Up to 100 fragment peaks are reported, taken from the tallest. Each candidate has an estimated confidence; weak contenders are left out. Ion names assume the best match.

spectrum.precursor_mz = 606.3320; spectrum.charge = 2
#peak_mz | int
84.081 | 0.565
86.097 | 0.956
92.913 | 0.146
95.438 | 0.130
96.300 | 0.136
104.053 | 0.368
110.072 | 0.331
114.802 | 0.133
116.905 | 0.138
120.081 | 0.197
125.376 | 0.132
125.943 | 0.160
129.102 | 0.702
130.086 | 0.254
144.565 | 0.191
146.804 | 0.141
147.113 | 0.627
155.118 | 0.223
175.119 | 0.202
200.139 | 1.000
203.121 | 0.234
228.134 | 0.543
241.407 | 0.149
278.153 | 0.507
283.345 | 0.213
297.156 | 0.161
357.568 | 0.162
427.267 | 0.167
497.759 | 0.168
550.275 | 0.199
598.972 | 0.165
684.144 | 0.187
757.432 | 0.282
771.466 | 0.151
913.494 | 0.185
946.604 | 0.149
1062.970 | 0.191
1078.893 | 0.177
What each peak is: 147.113 is y(1) +K | 278.153 is y(2) +M | 913.494 is y(8) | 228.134 is b(2) +NL | 550.275 is b(5) +ANH | 129.102 is y(1)-18 | 130.086 is y(1)-17 | 200.139 is a(2) | 84.081 is immonium K-17 | 86.097 is immonium L/I | 104.053 is immonium M | 110.072 is immonium H
Putative IDs: {"NLANHSVVVMK": "firm, 99%"}
Mods: none; Molecular formula: C52H90N16O15S; Protein's organism: Dicentrarchus labrax; Residues the ladder does not order: N1-L2, N4-H5, S6-V9

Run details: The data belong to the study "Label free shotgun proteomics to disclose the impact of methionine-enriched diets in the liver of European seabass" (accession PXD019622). Sample species: Dicentrarchus labrax. Recorded for this sample: material: liver; time: 85 days of feeding. Enzyme used for proteolysis: trypsin. Source instrument: Q Exactive.